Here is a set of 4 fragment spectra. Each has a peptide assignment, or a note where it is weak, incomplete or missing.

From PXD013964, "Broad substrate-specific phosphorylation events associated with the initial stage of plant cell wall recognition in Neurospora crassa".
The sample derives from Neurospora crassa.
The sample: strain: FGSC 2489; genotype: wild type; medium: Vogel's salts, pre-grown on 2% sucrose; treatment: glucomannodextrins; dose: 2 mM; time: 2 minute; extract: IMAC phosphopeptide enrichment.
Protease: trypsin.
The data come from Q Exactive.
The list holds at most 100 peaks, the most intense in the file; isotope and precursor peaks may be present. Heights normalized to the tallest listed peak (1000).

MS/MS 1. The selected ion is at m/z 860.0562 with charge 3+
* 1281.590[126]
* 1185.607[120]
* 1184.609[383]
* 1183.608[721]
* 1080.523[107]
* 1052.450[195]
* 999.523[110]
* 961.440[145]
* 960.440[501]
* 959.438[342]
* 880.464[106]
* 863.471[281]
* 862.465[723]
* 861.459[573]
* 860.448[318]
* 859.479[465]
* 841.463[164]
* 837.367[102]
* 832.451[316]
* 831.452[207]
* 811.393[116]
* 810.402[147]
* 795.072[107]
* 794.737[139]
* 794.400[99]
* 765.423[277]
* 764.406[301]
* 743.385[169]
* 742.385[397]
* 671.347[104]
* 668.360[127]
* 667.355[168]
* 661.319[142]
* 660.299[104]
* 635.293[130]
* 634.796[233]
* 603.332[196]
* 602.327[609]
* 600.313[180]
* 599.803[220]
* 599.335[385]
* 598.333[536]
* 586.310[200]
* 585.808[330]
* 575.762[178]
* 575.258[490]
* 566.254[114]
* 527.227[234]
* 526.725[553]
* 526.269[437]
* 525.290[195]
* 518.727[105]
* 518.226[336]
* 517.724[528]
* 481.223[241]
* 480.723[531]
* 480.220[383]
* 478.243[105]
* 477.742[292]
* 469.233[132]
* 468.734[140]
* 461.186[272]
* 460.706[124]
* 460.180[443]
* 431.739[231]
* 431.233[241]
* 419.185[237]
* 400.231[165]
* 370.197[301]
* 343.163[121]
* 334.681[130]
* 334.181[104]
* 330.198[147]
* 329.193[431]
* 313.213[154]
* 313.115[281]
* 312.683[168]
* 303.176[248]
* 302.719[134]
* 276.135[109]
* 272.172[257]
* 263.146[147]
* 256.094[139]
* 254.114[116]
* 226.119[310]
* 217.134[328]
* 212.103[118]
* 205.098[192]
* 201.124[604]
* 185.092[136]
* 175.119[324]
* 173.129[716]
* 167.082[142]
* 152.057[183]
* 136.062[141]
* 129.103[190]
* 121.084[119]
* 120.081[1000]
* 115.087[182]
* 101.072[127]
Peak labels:
mz,ion
120.081,imm. F
1183.608,y_13-98
602.327,y_6
526.725,b_8^2+
517.724,b_8-18^2+
575.258,b_9^2+
526.269,b_9-98^2+
742.385,y_8-98
1184.609,y_13-98 M+1
518.226,b_8-18^2+ M+1
175.119,y_1
370.197,b_6-98^2+
477.742,b_8-98^2+
303.176,y_3
419.185,b_6^2+
527.227,b_8^2+ M+1
599.803,b_10-98^2+
603.332,y_6 M+1
525.290,b_4-98
1052.450,b_8
575.762,b_9^2+ M+1
743.385,y_8-98 M+1
312.683,b_5-98^2+
841.463,y_9-98
313.213,b_2
263.146,b_4-98^2+
1281.590,y_13
460.706,b_7-18^2+
343.163,PSSA internal
1185.607,y_13-98 M+2
121.084,imm. F M+1
566.254,b_9-18^2+
999.523,y_11-98
478.243,b_8-98^2+ M+1
518.727,b_8-18^2+ M+2
671.347,y_7-98
837.367,b_6
Call: RRET[+79.9663]VDTNPFPSSAVAS[+79.9663]PTTAGR as its M+1 isotope
Certainty: very high, 99%
Monoisotopic mass: 2576.1422 Da

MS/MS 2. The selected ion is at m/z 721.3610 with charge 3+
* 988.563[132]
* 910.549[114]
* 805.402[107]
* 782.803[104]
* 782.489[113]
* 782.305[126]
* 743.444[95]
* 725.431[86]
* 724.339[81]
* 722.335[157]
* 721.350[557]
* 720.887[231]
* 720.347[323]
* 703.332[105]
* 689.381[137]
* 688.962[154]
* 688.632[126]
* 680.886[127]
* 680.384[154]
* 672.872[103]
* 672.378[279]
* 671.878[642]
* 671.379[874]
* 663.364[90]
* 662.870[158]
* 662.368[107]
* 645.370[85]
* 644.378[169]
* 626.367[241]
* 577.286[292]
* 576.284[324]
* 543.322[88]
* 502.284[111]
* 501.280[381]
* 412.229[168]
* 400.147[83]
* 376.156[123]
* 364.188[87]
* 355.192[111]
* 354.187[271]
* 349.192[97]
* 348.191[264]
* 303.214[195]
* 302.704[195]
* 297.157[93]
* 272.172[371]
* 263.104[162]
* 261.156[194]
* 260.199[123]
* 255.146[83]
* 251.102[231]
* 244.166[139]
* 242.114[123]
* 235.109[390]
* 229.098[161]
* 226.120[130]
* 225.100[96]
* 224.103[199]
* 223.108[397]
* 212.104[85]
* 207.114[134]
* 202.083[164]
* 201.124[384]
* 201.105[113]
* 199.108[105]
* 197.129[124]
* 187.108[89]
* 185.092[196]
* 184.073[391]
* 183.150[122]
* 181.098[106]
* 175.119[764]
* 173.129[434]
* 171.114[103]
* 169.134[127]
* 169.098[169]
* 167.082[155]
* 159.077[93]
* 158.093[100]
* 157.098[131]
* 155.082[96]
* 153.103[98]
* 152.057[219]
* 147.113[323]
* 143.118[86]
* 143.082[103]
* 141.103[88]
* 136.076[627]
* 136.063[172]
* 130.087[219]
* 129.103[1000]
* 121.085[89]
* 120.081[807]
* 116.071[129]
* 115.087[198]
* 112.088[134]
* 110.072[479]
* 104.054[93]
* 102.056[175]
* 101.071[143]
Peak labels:
mz,ion
175.119,y_1
136.076,imm. Y
110.072,imm. H
272.172,y_2
626.367,y_6-18
644.378,y_6
412.229,y_4-18
167.082,b_2-98
207.114,y_4-17^2+
112.088,imm. R-17
158.093,y_1-17
743.444,y_7
543.322,y_5
364.188,YVT internal
725.431,y_7-18
645.370,PLHSPL internal
255.146,y_2-17
Call: S[+79.9663]PLHSPLTASPSYVTLASPR as its M+1 isotope
Certainty: very low, 25%
Alternative assignments: SPLHS[+79.9663]PLTASPSYVTLASPR as its M+1 isotope (very low, 25%); SPLHSPLTAS[+79.9663]PSYVTLASPR as its M+1 isotope (very low, 15%); SPLHSPLTASPSY[+79.9663]VTLASPR as its M+1 isotope (very low, 10%)
The site of the modification is ambiguous.

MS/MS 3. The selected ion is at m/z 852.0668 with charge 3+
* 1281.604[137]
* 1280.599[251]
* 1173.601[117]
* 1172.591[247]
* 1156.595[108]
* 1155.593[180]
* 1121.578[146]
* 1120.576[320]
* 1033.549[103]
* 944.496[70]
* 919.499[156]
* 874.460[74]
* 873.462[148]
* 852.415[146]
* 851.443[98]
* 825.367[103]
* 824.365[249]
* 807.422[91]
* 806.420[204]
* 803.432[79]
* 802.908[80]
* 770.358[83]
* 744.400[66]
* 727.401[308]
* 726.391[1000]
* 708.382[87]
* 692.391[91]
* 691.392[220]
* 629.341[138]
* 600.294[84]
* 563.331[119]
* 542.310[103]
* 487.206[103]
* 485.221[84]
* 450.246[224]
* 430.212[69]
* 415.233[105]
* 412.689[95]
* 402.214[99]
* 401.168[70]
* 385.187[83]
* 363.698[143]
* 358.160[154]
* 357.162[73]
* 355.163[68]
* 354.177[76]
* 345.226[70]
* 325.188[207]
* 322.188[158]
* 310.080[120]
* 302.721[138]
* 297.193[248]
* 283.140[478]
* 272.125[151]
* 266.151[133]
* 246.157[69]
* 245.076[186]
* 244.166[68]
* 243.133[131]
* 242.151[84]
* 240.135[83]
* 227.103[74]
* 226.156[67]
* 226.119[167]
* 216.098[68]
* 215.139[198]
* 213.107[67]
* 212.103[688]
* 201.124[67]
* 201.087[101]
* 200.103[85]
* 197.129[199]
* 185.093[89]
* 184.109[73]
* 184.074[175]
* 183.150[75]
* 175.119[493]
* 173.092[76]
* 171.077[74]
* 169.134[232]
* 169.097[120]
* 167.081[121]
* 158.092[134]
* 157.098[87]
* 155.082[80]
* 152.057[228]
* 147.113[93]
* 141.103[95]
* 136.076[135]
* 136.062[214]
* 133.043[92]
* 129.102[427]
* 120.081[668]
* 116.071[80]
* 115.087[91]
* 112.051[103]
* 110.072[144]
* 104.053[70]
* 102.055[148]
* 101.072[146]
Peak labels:
mz,ion
726.391,y_8-98
120.081,imm. F
175.119,y_1
283.140,APN internal
727.401,y_8-98 M+1
824.365,y_8
215.139,a_2
1155.593,y_12-98
358.160,b_3
272.125,AEA internal
102.055,imm. E
873.462,y_9-98
101.072,imm. Q
363.698,y_8-98^2+
629.341,y_7-98
158.092,y_1-17
243.133,b_2
1156.595,y_12-98 M+1
825.367,y_8 M+1
542.310,y_6-98
487.206,b_4
412.689,y_8^2+
600.294,b_5
770.358,b_7-18
354.177,APNA internal
874.460,y_9-98 M+1
345.226,y_3
944.496,y_10-98
246.157,y_2
430.212,PNAF internal
216.098,SGA internal
355.163,y_7-18^2+
Call: LEDELSTIQAEAPNAFPSGAS[+79.9663]VAR as its M+1 isotope
Certainty: moderate, 65%
Alternative assignments: LEDELSTIQAEAPNAFPS[+79.9663]GASVAR as its M+1 isotope (very low, 30%)
The site of the modification is ambiguous.

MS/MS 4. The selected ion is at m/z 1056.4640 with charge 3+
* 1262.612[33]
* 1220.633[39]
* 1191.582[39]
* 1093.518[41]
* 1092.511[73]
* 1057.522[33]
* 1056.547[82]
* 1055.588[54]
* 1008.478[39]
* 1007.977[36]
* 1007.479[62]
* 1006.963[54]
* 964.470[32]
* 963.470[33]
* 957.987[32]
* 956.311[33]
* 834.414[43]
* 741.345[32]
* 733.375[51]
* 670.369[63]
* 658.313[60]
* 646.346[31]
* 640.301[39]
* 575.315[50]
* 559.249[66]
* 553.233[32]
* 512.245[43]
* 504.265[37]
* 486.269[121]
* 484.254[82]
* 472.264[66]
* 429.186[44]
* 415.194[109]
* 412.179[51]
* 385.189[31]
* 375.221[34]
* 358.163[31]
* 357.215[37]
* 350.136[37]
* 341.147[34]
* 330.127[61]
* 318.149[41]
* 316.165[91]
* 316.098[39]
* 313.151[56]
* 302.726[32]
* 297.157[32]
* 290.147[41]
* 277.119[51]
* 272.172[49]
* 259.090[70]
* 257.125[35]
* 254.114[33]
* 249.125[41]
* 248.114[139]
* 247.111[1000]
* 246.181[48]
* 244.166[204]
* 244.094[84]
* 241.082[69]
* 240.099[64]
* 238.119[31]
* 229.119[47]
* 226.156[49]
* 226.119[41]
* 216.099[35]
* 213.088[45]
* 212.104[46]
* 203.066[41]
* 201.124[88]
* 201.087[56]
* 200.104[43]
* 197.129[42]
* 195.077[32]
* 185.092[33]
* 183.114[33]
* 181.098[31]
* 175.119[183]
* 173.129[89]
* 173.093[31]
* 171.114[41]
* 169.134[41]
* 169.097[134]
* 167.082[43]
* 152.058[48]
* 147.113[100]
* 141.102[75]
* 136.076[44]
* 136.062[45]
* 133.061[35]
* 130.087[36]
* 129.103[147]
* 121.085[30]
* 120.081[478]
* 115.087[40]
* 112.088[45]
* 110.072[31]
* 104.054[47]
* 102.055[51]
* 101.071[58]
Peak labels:
mz,ion
120.081,imm. F
129.103,y_1-18
147.113,y_1
173.129,a_2
201.124,b_2
1092.511,y_10
658.313,b_6
101.071,imm. Q
102.055,imm. E
733.375,y_7
575.315,y_5
246.181,y_2
512.245,b_5-18
834.414,y_8
1093.518,y_10 M+1
1191.582,y_11
640.301,b_6-18
357.215,y_3-18
504.265,y_4
130.087,y_1-17
375.221,y_3
1262.612,y_12
963.470,y_9
183.114,b_2-18
741.345,b_7-18
964.470,y_9 M+1
358.163,VEE internal
646.346,y_6
121.085,imm. F M+1
Call: TVEEAQTVETSAAEET[+79.9663]FAVEETSAAEEVK as its M+2 isotope
Certainty: low, 40%
Alternative assignments: TVEEAQT[+79.9663]VETSAAEETFAVEETSAAEEVK as its M+2 isotope (very low, 25%); TVEEAQTVETS[+79.9663]AAEETFAVEETSAAEEVK as its M+2 isotope (very low, 20%); TVEEAQTVET[+79.9663]SAAEETFAVEETSAAEEVK as its M+2 isotope (very low, 15%)
The site of the modification is ambiguous.